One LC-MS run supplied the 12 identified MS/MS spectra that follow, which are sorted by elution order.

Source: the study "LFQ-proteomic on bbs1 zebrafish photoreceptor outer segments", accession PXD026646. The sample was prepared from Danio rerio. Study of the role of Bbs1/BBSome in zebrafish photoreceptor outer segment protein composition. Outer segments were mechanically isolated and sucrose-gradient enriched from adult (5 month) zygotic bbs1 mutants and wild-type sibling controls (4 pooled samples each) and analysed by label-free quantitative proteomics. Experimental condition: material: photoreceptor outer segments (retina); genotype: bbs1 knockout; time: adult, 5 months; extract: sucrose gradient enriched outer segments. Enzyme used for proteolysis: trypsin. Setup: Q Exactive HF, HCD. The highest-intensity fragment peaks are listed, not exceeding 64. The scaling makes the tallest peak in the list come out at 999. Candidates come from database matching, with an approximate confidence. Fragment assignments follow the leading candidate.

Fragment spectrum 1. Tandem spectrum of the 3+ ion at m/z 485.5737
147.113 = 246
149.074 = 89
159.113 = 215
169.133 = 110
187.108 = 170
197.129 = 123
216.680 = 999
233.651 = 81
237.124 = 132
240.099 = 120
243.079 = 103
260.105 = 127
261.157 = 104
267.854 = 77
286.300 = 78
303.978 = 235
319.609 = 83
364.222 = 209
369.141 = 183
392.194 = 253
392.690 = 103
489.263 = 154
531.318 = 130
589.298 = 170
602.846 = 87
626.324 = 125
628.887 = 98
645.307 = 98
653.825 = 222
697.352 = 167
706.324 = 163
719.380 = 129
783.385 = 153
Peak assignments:
  147.113 y1 +K
  261.157 y2 +N
  489.263 y4 +DL
  626.324 y5 +H
  697.352 y6 +A
  260.105 b2 +MQ
  589.298 y10-H2O^2
  653.825 y11-NH3^2
  243.079 b2-NH3
Rank 1: MQEQLQAHDLNK, probability 0.99
Bond coverage: 6 of 11

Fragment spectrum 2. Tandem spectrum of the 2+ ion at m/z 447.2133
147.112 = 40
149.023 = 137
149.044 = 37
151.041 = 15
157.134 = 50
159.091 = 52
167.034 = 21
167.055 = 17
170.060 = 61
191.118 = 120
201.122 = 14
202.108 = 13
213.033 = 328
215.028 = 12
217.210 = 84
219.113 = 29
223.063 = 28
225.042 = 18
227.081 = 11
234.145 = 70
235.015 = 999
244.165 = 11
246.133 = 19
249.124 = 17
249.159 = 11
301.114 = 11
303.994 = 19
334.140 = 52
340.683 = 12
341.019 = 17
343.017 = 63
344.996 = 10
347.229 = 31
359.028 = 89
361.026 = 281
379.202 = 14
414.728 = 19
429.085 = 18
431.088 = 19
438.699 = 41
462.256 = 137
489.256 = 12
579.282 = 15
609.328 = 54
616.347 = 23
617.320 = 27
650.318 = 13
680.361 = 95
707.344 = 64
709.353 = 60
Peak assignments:
  147.112 y1 +K
  379.202 y3 +TM
  579.282 y5 +AE
  650.318 y6 +A
  707.344 y7 +G
  438.699 p-NH3^2
  159.091 W immonium
Rank 1: WGAAETMK, probability 0.90
Bond coverage: 5 of 7

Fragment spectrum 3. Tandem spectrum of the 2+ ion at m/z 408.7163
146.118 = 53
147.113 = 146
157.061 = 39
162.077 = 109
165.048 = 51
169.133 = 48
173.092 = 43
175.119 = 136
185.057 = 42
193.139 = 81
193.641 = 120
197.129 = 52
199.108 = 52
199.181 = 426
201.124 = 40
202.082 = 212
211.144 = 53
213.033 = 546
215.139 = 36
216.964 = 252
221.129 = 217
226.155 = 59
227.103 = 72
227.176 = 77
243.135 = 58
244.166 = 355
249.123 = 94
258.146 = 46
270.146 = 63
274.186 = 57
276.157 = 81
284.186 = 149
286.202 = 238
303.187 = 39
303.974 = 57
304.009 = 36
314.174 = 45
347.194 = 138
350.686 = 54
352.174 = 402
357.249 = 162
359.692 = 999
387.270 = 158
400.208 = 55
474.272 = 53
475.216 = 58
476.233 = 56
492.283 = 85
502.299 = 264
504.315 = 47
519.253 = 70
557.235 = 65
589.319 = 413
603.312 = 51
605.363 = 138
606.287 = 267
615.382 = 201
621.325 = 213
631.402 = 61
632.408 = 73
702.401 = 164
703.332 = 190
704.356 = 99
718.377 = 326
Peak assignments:
  147.113 y1 +K
  276.157 y2 +E
  519.253 y4 +GW
  606.287 y5 +S
  352.174 y6^2 +P
  211.144 b2 +LP
  258.146 y2-H2O
Rank 1: LPSGWEK, probability 0.90
Bond coverage: 5 of 6

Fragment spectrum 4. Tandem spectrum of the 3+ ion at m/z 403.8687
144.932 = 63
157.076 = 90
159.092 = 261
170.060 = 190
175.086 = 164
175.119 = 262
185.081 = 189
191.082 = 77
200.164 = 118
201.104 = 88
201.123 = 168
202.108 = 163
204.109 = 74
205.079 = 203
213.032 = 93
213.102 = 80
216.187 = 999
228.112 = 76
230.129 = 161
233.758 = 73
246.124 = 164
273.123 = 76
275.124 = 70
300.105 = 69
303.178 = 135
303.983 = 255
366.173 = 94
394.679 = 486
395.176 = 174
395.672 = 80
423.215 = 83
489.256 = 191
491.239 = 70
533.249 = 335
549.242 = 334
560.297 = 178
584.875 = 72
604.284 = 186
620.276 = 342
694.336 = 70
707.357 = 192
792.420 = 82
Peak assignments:
  175.119 y1 +R
  303.178 y2 +Q
  489.256 y3 +W
  560.297 y4 +A
  707.357 y5 +F
  491.239 y7^2 +HH
  366.173 b3 +DLH
  201.123 a2
  533.249 internal FAWQ
  159.092 W immonium
Rank 1: DLHHFAWQR, probability 0.99
Bond coverage: 7 of 8

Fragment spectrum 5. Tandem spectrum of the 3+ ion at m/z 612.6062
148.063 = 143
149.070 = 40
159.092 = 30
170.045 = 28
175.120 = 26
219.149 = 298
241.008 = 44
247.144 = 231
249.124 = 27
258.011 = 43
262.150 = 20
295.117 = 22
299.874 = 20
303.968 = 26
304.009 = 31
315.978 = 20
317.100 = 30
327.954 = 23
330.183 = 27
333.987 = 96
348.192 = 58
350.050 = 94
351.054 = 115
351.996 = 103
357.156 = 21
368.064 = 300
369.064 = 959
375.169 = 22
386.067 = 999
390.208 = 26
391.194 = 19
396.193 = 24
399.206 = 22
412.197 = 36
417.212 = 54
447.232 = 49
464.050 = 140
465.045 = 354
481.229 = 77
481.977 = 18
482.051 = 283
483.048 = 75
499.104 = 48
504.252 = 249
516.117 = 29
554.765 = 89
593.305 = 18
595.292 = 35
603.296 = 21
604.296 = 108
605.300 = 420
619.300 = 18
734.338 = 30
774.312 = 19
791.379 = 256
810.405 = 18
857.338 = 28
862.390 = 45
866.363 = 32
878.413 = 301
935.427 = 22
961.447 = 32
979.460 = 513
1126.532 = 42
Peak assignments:
  175.120 y1 +R
  262.150 y2 +S
  391.194 y3 +E
  619.300 y5 +EV
  734.338 y6 +D
  862.390 y7 +Q
  961.447 y8 +V
  481.229 y8^2
  774.312 b7
  857.338 b8-H2O
Rank 1: HEGTSFDTVQDEVESR, probability 0.90
Bond coverage: 8 of 15

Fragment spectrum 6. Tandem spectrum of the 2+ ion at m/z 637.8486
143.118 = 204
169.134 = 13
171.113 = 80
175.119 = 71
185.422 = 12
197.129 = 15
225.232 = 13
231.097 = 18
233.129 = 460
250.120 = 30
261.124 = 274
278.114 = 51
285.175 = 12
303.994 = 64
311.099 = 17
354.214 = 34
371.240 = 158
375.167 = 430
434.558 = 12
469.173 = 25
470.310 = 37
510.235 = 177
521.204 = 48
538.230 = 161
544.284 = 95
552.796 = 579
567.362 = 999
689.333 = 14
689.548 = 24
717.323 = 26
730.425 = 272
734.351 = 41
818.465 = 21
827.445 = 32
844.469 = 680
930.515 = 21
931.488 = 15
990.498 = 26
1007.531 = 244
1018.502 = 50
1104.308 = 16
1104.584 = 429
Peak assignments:
  175.119 y1 +R
  371.240 y3 +PV
  470.310 y4 +V
  567.362 y5 +P
  730.425 y6 +Y
  844.469 y7 +N
  1007.531 y8 +Y
  1104.584 y9 +P
  552.796 y9^2
  171.113 b2 +AV
  354.214 y3-NH3
  827.445 y7-NH3
  990.498 y8-NH3
  544.284 y9-NH3^2
  143.118 a2
  169.134 internal VP-CO
  197.129 internal VP
  233.129 internal PY-CO
  250.120 internal YN-CO
  261.124 internal PY
  278.114 internal YN
  375.167 internal PYN
  538.230 internal PYNY
  734.351 internal PYNYPV
Rank 1: AVPYNYPVPVR, probability 0.99
Bond coverage: 8 of 10

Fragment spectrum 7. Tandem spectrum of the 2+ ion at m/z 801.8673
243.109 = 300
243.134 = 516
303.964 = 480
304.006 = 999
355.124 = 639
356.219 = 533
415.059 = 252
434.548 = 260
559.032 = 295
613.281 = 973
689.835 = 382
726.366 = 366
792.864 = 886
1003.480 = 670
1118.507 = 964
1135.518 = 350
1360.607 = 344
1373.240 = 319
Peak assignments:
  613.281 y5
  726.366 y6 +I
  1003.480 y8 +NY
  1118.507 y9 +D
  1360.607 y11 +EL
  243.109 b2 +QN
  355.124 b3-NH3
  792.864 p-H2O^2
  243.134 internal EL
Rank 1: QNELDNYISESYK, probability 0.90
Bond coverage: 5 of 12

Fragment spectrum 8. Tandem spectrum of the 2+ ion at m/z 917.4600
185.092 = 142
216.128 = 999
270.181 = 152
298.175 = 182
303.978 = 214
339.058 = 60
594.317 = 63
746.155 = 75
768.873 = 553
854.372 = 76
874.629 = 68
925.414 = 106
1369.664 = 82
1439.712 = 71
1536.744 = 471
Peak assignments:
  854.372 y6
  925.414 y7 +A
  1536.744 y14
  768.873 y14^2
  185.092 b2 +(+42.01)-AA
  298.175 b3 +I
  270.181 a3
Rank 1: (+42.01)-AAIPASGSLVATHDYYR, probability 0.90
Bond coverage: 4 of 16

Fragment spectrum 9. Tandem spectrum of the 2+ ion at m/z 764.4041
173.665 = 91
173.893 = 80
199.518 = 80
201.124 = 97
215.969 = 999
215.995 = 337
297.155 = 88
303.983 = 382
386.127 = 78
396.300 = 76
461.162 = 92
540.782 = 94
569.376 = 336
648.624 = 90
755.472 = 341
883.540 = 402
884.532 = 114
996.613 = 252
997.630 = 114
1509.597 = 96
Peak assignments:
  569.376 y5
  755.472 y7 +SV
  883.540 y8 +Q
  996.613 y9 +L
Rank 1: ADDTELQSVPLLAR, probability 0.90
Bond coverage: 4 of 13

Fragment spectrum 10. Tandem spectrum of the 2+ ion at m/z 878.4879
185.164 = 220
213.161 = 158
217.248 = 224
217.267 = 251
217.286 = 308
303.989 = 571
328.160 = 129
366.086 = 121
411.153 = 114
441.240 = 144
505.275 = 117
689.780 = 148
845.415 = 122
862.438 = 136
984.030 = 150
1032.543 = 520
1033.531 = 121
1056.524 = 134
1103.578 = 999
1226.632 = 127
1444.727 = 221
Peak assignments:
  505.275 y4
  862.438 y7 +EEV
  1032.543 y9 +GI
  1103.578 y10 +A
  213.161 b2 +LV
  845.415 y7-NH3
  185.164 a2
  328.160 internal VNN
Rank 1: LVVNNIAGIEEVNMIK, probability 0.90
Bond coverage: 5 of 15

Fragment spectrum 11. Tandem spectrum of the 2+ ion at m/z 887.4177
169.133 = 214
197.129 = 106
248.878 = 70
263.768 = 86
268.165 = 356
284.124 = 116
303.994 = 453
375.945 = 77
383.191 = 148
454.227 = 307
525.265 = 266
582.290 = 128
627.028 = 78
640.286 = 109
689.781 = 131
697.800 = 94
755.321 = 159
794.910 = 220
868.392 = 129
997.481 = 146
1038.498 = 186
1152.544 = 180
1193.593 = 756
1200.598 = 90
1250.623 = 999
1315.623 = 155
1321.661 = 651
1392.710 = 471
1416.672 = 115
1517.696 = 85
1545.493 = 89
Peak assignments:
  640.286 y4
  755.321 y5 +D
  868.392 y6 +I
  1038.498 y8 +GL
  1152.544 y9 +N
  1315.623 y10 +Y
  1416.672 y11 +T
  1517.696 y12 +T
Rank 1: AGQTTYNGLIDC(+57.02)FWK, probability 0.99
Bond coverage: 8 of 14
Probable second peptide in the scan: ADPVAAGPVSEMFNTIR (2+), giving b3 284.124, b4 383.191, b5 454.227, b6 525.265, y10 1193.593

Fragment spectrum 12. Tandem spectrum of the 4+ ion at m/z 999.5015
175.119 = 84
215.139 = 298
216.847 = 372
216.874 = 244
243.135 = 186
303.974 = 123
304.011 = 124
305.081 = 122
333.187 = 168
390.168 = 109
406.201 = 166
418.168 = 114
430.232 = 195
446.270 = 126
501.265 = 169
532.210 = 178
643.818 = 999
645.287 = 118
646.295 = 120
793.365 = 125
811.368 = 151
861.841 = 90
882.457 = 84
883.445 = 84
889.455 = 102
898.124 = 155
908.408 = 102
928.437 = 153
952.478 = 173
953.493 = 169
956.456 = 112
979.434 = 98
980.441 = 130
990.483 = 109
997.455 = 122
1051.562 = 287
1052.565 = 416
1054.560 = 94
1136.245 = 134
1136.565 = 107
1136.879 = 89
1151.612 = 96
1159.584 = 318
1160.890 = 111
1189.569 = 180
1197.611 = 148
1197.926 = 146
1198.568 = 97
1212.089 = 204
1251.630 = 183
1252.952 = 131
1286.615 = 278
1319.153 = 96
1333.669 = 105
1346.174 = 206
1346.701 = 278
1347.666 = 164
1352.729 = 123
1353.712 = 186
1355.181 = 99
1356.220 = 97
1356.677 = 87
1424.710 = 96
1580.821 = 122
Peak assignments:
  430.232 y4
  501.265 y5 +A
  793.365 y7 +YE
  908.408 y8 +D
  979.434 y9 +A
  1189.569 y11 +PI
  1286.615 y12 +P
  643.818 y12^2
  1212.089 y22^2
  1319.153 y24^2 +TL
  1159.584 y32^3
  1251.630 y34^3 +YI
  243.135 b2 +EL
  406.201 b3 +Y
  1355.181 b24^2
  956.456 y18-NH3^2
  1346.174 b24-H2O^2
  1346.701 b24-NH3^2
  215.139 a2
Rank 1: ELYIAALRPDTDTLPFLHHGPSYTPPIADYEAPEGK, probability 0.90
Bond coverage: 12 of 35